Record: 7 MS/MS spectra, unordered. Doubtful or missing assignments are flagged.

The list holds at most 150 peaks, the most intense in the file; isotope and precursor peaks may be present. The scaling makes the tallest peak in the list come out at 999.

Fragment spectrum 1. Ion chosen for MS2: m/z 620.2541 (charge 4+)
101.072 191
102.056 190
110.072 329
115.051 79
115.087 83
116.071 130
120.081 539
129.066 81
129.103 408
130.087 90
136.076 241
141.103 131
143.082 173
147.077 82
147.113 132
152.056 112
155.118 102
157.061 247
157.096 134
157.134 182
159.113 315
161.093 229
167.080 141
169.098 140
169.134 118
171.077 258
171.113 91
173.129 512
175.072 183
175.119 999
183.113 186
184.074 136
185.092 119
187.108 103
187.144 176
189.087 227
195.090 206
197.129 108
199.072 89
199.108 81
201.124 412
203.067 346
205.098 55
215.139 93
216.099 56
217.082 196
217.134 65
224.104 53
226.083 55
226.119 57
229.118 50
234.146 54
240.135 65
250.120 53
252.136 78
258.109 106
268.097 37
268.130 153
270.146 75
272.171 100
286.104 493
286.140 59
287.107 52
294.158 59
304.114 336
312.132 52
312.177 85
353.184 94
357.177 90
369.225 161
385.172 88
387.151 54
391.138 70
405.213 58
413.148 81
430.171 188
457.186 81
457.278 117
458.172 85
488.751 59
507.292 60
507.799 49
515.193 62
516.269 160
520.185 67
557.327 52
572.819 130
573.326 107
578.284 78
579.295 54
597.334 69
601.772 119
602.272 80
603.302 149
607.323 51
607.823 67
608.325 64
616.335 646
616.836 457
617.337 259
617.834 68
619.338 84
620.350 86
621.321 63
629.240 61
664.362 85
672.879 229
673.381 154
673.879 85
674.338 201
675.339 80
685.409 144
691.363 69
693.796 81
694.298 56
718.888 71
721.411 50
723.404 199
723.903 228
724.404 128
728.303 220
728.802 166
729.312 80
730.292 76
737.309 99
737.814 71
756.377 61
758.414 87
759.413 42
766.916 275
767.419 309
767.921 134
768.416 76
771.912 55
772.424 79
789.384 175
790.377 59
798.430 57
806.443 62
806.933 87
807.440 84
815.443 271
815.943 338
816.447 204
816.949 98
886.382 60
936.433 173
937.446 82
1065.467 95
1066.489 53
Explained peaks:
* 102.056 = Imm-E
* 110.072 = Imm-H
* 120.081 = Imm-F
* 175.072 = a2
* 175.119 = y1
* 203.067 = b2
* 216.099 = int. ASG
* 286.104 = b3-H2O
* 287.107 = b3-H2O isotope
* 304.114 = b3
* 312.177 = y2
* 385.172 = b4-H2O
* 516.269 = y4
* 601.772 = y10 2+
* 602.272 = y10 2+ isotope
* 603.302 = y5
* 674.338 = y6
* 675.339 = y6 isotope
* 693.796 = y12-H3PO4 2+
* 694.298 = y12-H3PO4 2+ isotope
* 737.309 = y13-H3PO4 2+
* 737.814 = y13-H3PO4 2+ isotope
* 936.433 = y8
* 1065.467 = y9
Call: SDTVTSSEVSS(ph)DHEFDASGFHR selected as M+1
Assignment confidence: likely, 80%
Other possibilities: SDTVTSSEVS(ph)SDHEFDASGFHR selected as M+1 (unlikely, 15%)
The peaks do not settle the modification site.

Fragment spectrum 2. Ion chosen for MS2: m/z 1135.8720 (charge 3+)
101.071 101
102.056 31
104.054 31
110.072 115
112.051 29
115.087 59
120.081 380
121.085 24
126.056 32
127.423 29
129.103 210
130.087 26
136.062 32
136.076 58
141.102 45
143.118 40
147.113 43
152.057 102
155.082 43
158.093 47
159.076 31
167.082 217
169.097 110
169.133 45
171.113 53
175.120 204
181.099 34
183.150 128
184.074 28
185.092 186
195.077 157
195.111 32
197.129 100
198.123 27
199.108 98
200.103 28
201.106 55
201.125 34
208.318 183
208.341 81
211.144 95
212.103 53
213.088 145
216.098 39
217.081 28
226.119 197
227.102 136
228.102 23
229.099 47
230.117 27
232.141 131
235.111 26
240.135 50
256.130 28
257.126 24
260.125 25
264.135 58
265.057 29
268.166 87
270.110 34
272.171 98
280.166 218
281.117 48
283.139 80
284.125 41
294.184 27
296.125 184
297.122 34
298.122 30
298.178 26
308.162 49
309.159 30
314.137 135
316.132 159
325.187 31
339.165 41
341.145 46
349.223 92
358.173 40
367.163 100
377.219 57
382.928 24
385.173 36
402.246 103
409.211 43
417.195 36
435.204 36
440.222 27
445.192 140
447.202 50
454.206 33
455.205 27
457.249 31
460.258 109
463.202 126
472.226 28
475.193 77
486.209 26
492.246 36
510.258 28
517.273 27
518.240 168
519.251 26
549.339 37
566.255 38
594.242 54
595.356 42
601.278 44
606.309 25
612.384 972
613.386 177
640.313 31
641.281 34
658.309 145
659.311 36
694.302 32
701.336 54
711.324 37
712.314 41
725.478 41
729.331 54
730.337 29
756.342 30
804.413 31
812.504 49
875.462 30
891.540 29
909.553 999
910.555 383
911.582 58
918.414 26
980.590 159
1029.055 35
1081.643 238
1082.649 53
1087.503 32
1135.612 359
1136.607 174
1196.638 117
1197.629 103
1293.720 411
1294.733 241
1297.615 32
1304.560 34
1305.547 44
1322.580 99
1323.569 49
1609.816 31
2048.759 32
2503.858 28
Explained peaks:
* 101.071 = Imm-Q
* 104.054 = Imm-M
* 120.081 = Imm-F
* 121.085 = Imm-F isotope
* 141.102 = int. AP-CO
* 143.118 = int. IG-CO
* 158.093 = y1-NH3
* 167.082 = int. PS-H2O
* 169.097 = int. AP
* 171.113 = int. IG
* 175.120 = y1
* 183.150 = int. PI-CO
* 185.092 = int. PS
* 198.123 = int. PQ-CO
* 201.106 = a2
* 201.125 = int. SI
* 211.144 = int. PI
* 212.103 = int. NP
* 213.088 = int. PD
* 216.098 = int. TN
* 217.081 = int. DT
* 226.119 = int. PQ
* 229.099 = b2
* 232.141 = y2
* 256.130 = int. APS
* 265.057 = int. PS(ph)
* 268.166 = int. PIG
* 283.139 = int. PQG
* 296.125 = int. PDT-H2O
* 298.178 = y6-NH3 2+
* 314.137 = int. PDT
* 316.132 = b3
* 385.173 = int. PDTA
* 402.246 = y4
* 435.204 = a4
* 445.192 = b4-H2O
* 454.206 = int. PQGGGG
* 463.202 = b4
* 475.193 = int. PS(ph)PI
* 594.242 = b5
* 595.356 = y6-NH3
* 612.384 = y6
* 613.386 = y6 isotope
* 725.478 = y7
* 812.504 = y8
* 891.540 = y9-H2O
* 909.553 = y9
* 910.555 = y9 isotope
* 980.590 = y10
* 1029.055 = y21-H3PO4 2+
* 1081.643 = y11
* 1082.649 = y11 isotope
* 1293.720 = y13
* 1294.733 = y13 isotope
* 1304.560 = b14-H2O
* 1305.547 = b14-NH3
* 1322.580 = b14
Call: PMSFMPQGGGGFGAPS(ph)PITTNPDTAPSIPIGLGR
Assignment confidence: possible, 55%
Other possibilities: PMSFMPQGGGGFGAPSPIT(ph)TNPDTAPSIPIGLGR (unlikely, 20%); PMSFMPQGGGGFGAPSPITT(ph)NPDTAPSIPIGLGR (unlikely, 15%)
The peaks do not settle the modification site.

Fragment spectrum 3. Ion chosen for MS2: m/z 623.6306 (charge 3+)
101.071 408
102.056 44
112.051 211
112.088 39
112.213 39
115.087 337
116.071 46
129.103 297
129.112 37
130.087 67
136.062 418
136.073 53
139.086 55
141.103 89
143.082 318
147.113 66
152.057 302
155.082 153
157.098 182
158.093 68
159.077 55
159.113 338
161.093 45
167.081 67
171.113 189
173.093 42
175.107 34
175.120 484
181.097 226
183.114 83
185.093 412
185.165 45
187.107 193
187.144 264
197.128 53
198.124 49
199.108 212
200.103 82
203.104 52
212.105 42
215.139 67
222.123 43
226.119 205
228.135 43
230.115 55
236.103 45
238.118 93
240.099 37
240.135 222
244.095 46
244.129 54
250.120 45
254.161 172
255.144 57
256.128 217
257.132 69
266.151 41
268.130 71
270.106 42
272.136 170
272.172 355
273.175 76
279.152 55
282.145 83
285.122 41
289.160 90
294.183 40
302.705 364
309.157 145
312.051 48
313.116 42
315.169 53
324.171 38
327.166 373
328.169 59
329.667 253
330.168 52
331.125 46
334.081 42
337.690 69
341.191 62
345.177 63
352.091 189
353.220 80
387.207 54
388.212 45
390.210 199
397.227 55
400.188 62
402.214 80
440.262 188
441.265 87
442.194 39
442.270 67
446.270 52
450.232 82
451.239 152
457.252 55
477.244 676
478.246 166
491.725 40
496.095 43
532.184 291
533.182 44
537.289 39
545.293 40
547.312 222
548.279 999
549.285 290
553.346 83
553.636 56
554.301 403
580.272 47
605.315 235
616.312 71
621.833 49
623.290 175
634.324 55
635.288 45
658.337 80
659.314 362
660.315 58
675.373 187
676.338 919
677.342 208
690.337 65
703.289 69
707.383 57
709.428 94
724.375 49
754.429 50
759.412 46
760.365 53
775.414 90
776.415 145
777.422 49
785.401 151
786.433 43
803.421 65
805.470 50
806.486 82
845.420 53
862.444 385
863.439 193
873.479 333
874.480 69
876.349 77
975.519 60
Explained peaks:
* 101.071 = Imm-Q
* 112.088 = Imm-R-NH3
* 115.087 = a2
* 129.112 = Imm-R
* 143.082 = b2
* 158.093 = y1-NH3
* 175.120 = y1
* 226.119 = b3-H2O
* 230.115 = y4-H2O 2+
* 244.129 = b3
* 272.136 = y2-NH3
* 289.160 = y2
* 315.169 = int. SVQ
* 327.166 = b4-H2O
* 328.169 = b4-H2O isotope
* 329.667 = y6-H2O 2+
* 330.168 = y6-H2O 2+ isotope
* 334.081 = int. PSS(ph)-H2O
* 345.177 = b4
* 352.091 = int. PSS(ph)
* 390.210 = y3
* 477.244 = y4
* 478.246 = y4 isotope
* 548.279 = y5
* 549.285 = y5 isotope
* 621.833 = y12-H3PO4 2+
* 658.337 = y6-H2O
* 659.314 = y6-NH3
* 660.315 = y6-NH3 isotope
* 676.338 = y6
* 677.342 = y6 isotope
* 775.414 = y7
* 845.420 = y8-NH3
* 862.444 = y8
* 876.349 = b9-H2O
* 975.519 = y9
Call: AATTPSS(ph)PTISVQASTNR
Assignment confidence: likely, 80%
Other possibilities: AATTPS(ph)SPTISVQASTNR (unlikely, 10%)
The peaks do not settle the modification site.

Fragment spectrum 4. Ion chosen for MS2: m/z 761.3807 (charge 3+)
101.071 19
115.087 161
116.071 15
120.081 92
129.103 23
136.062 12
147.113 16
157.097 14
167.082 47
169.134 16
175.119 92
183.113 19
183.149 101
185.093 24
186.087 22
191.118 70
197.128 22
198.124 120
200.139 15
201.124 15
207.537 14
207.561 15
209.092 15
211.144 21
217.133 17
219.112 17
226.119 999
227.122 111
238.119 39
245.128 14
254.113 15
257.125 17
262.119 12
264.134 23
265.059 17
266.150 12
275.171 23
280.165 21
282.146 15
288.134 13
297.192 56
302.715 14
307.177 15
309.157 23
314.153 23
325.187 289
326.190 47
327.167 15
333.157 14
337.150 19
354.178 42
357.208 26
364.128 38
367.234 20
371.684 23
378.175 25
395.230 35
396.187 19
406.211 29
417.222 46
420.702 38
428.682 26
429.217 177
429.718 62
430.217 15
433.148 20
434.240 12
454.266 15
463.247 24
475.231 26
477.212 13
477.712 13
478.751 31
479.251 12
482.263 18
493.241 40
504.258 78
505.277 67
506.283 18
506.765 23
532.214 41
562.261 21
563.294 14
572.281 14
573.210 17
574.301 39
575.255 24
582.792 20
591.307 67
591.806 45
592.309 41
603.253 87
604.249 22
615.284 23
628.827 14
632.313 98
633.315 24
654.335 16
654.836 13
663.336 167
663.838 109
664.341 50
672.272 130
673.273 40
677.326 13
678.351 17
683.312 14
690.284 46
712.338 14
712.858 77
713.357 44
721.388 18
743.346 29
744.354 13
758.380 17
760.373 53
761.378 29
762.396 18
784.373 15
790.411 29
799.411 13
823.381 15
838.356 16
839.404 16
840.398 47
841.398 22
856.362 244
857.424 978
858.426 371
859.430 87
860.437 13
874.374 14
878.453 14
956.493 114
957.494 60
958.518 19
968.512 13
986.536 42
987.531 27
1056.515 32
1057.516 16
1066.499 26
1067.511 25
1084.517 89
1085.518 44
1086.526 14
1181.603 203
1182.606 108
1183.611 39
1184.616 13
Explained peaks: none made
Call: unknown

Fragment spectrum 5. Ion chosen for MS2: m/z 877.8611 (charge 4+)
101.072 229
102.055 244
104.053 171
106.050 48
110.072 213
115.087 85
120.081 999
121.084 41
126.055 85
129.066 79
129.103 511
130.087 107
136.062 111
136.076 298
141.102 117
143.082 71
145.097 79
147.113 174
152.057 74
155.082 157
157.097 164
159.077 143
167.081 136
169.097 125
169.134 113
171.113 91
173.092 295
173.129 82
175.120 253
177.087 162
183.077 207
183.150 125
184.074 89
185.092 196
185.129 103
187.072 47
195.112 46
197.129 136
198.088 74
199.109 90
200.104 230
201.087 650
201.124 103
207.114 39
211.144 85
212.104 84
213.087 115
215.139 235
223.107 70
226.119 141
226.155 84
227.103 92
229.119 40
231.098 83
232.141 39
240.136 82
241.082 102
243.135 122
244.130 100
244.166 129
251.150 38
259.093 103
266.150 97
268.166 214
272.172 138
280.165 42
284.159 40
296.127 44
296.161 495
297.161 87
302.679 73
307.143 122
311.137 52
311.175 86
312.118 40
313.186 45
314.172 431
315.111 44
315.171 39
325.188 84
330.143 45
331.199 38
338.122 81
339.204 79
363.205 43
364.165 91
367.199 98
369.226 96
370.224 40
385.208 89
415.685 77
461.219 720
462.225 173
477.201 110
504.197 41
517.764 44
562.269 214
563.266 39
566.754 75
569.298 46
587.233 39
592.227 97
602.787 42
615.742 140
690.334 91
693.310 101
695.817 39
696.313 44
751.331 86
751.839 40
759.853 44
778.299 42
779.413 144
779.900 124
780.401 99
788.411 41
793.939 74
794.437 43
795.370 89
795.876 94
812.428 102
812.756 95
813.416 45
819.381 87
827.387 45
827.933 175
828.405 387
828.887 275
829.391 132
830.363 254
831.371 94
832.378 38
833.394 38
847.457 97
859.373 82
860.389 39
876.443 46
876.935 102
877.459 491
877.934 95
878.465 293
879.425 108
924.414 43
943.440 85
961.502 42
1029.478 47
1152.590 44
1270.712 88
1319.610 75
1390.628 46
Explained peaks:
* 101.072 = Imm-Q
* 102.055 = a1
* 104.053 = Imm-M
* 110.072 = Imm-H
* 120.081 = Imm-F
* 121.084 = Imm-F isotope
* 129.103 = y1-H2O
* 130.087 = y1-NH3
* 136.076 = Imm-Y
* 141.102 = int. AP-CO
* 147.113 = y1
* 155.082 = int. PG
* 159.077 = int. GE-CO
* 169.097 = int. AP
* 171.113 = int. TP-CO
* 173.092 = a2
* 183.077 = b2-H2O
* 185.129 = int. AL
* 187.072 = int. GE
* 199.109 = int. TP
* 200.104 = int. AQ
* 201.087 = b2
* 213.087 = int. TE-H2O
* 231.098 = int. TE
* 241.082 = int. EE-H2O
* 251.150 = int. IH
* 259.093 = int. EE
* 296.161 = b3-H2O
* 297.161 = b3-H2O isotope
* 307.143 = y2
* 314.172 = b3
* 315.111 = int. PGC(cam)
* 364.165 = y3
* 367.199 = b4-H2O
* 385.208 = b4
* 415.685 = y7 2+
* 461.219 = y4
* 462.225 = y4 isotope
* 562.269 = y5
* 602.787 = y10 2+
* 693.310 = y6
* 695.817 = y12 2+
* 696.313 = y12 2+ isotope
* 751.331 = y13-NH3 2+
* 751.839 = y13-NH3 2+ isotope
* 759.853 = y13 2+
* 795.370 = y14 2+
* 795.876 = y14 2+ isotope
* 830.363 = y7
* 831.371 = y7 isotope
* 832.378 = y7 2nd isotope
* 924.414 = y16 2+
* 943.440 = y8
* 1319.610 = y11
* 1390.628 = y12
Call: EALAPS(ph)YEDGESTTEEEAQADNFIHMTPGC(cam)K selected as M+1
Assignment confidence: unlikely, 30%
Other possibilities: EALAPSYEDGES(ph)TTEEEAQADNFIHMTPGC(cam)K selected as M+1 (unlikely, 20%); EALAPSYEDGEST(ph)TEEEAQADNFIHMTPGC(cam)K selected as M+1 (unlikely, 15%); EALAPSYEDGESTT(ph)EEEAQADNFIHMTPGC(cam)K selected as M+1 (unlikely, 10%)
The peaks do not settle the modification site.

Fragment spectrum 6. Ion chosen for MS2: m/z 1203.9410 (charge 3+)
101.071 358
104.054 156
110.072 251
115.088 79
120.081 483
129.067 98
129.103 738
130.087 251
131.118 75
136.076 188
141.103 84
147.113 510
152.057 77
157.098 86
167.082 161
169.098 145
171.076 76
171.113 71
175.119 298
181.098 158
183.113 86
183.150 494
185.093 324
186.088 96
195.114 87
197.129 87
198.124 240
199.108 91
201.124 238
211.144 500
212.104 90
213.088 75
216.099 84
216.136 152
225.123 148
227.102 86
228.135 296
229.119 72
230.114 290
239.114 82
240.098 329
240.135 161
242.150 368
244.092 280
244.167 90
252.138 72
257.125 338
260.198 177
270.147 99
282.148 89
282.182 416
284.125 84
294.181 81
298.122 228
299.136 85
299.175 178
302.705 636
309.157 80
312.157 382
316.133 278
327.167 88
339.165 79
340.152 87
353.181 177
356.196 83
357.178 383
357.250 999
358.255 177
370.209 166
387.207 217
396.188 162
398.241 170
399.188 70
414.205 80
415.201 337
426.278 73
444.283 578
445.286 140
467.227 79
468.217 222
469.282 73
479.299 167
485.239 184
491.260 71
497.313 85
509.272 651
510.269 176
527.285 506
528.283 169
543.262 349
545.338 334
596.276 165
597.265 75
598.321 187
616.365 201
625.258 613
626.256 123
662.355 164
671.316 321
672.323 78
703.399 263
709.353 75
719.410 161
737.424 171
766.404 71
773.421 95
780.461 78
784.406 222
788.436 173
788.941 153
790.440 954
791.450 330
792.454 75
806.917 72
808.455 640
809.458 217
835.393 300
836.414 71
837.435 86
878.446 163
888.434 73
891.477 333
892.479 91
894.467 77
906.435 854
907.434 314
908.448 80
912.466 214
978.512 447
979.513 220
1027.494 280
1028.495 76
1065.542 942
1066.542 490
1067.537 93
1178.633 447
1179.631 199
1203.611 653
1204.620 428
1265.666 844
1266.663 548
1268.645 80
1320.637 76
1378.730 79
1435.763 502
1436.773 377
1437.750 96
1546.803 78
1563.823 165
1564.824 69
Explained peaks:
* 101.071 = Imm-Q
* 104.054 = Imm-M
* 129.103 = y1-H2O
* 130.087 = y1-NH3
* 141.103 = int. AP-CO
* 147.113 = y1
* 157.098 = int. PS-CO
* 167.082 = int. PS-H2O
* 169.098 = int. AP
* 171.113 = int. GL
* 183.113 = int. LS-H2O
* 183.150 = int. PL-CO
* 185.093 = int. PS
* 186.088 = int. QG
* 198.124 = b2-H2O
* 199.108 = b2-NH3
* 201.124 = int. LS
* 211.144 = int. PL
* 216.099 = int. QD-CO
* 216.136 = b2
* 227.102 = int. EP
* 228.135 = int. VQ
* 229.119 = int. DL
* 240.098 = b4-NH3 2+
* 242.150 = int. QL
* 244.092 = int. QD
* 257.125 = int. QQ
* 260.198 = y2
* 282.182 = int. PLA
* 298.122 = int. PSM-H2O
* 316.133 = int. PSM
* 356.196 = int. VQQ
* 357.178 = int. LQD
* 357.250 = y3
* 358.255 = y3 isotope
* 370.209 = int. QQL
* 387.207 = y8-NH3 2+
* 398.241 = b4-H3PO4
* 415.201 = int. PSMV
* 426.278 = y4-H2O
* 444.283 = y4
* 445.286 = y4 isotope
* 485.239 = int. QLQD
* 527.285 = b5-H3PO4
* 543.262 = int. PSMVQ
* 545.338 = y5
* 597.265 = a5
* 616.365 = y6
* 625.258 = b5
* 626.256 = b5 isotope
* 671.316 = int. PSMVQQ
* 672.323 = int. PSMVQQ isotope
* 703.399 = y7
* 737.424 = b7-H3PO4
* 773.421 = y16-H2O 2+
* 790.440 = y8
* 791.450 = y8 isotope
* 792.454 = y8 2nd isotope
* 808.455 = b8-H3PO4
* 809.458 = b8-H3PO4 isotope
* 835.393 = b7
* 836.414 = b15-H2O 2+
* 888.434 = b8-H2O
* 891.477 = y9
* 892.479 = y9 isotope
* 906.435 = b8
* 907.434 = b8 isotope
* 978.512 = y10
* 979.513 = y10 isotope
* 1065.542 = y11
* 1066.542 = y11 isotope
* 1067.537 = y11 2nd isotope
* 1178.633 = y12
* 1179.631 = y12 isotope
* 1203.611 = precursor 3+
* 1265.666 = y13
* 1266.663 = y13 isotope
* 1320.637 = b12
* 1378.730 = y14
* 1435.763 = y15
* 1436.773 = y15 isotope
* 1546.803 = y16-NH3
* 1563.823 = y16
* 1564.824 = y16 isotope
Call: KSS(ph)LEPLAPSMVQQLQDLQGLSLSSTSSATSPLK selected as M+1
Assignment confidence: likely, 65%
Other possibilities: KS(ph)SLEPLAPSMVQQLQDLQGLSLSSTSSATSPLK selected as M+1 (unlikely, 25%)
The peaks do not settle the modification site.

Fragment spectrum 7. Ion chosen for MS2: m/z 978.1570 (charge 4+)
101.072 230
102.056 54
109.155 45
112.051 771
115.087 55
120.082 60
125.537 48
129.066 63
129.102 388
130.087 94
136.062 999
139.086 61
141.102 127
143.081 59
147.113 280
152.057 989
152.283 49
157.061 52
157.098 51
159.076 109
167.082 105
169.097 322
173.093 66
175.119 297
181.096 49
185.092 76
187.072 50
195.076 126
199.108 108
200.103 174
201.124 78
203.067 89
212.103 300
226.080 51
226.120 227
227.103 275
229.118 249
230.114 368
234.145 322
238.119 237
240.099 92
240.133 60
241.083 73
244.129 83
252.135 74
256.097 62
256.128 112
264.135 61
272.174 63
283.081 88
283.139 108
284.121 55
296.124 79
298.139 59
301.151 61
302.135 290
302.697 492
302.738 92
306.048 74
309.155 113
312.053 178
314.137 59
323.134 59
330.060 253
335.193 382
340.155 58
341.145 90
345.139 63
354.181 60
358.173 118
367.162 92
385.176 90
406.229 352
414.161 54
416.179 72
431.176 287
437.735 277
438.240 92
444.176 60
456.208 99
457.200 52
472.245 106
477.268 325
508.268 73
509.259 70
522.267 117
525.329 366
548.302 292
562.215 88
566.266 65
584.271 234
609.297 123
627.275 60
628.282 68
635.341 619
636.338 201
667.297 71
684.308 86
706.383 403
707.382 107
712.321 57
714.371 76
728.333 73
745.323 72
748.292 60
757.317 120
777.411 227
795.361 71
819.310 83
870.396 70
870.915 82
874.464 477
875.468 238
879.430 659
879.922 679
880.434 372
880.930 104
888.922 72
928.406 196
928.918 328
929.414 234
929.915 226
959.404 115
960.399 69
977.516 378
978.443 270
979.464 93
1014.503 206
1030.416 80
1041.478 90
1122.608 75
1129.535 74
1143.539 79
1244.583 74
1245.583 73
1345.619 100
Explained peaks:
* 101.072 = Imm-Q
* 102.056 = Imm-E
* 129.102 = y1-H2O
* 130.087 = y1-NH3
* 147.113 = y1
* 203.067 = b2
* 212.103 = int. SAA-H2O
* 226.120 = int. AAT-H2O
* 230.114 = int. SAA
* 234.145 = y2
* 240.133 = int. PAA
* 244.129 = int. AAT
* 283.139 = int. AQT-H2O
* 284.121 = b3-H2O
* 296.124 = int. PES-H2O
* 298.139 = int. APE
* 301.151 = int. AQT
* 302.135 = b3
* 314.137 = int. PES
* 335.193 = y3
* 345.139 = int. QTD
* 358.173 = int. QTQ
* 406.229 = y4
* 431.176 = b4
* 437.735 = y10 2+
* 438.240 = y10 2+ isotope
* 456.208 = int. PESAA
* 472.245 = y11-H3PO4 2+
* 477.268 = y5
* 548.302 = y6
* 562.215 = b5
* 584.271 = int. PESAAQ
* 635.341 = y7
* 706.383 = y8
* 707.382 = y8 isotope
* 748.292 = b7
* 777.411 = y9
* 819.310 = b8
* 874.464 = y10
* 875.468 = y10 isotope
* 1030.416 = b11-H3PO4
* 1041.478 = y11
* 1129.535 = y13-H3PO4
* 1143.539 = y24-H3PO4 2+
* 1244.583 = y14-H3PO4
* 1245.583 = y14-H3PO4 isotope
* 1345.619 = y15-H3PO4
Call: SDVEMADAS(ph)AAQTPAPESAAQTQQTDDAS(ph)PAASAAATSK selected as M+1
Assignment confidence: possible, 50%
Other possibilities: SDVEMADASAAQT(ph)PAPESAAQTQQTDDAS(ph)PAASAAATSK selected as M+1 (possible, 40%)
The peaks do not settle the modification site.

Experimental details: The material is from Neurospora crassa. Protease: trypsin. The data come from Q Exactive.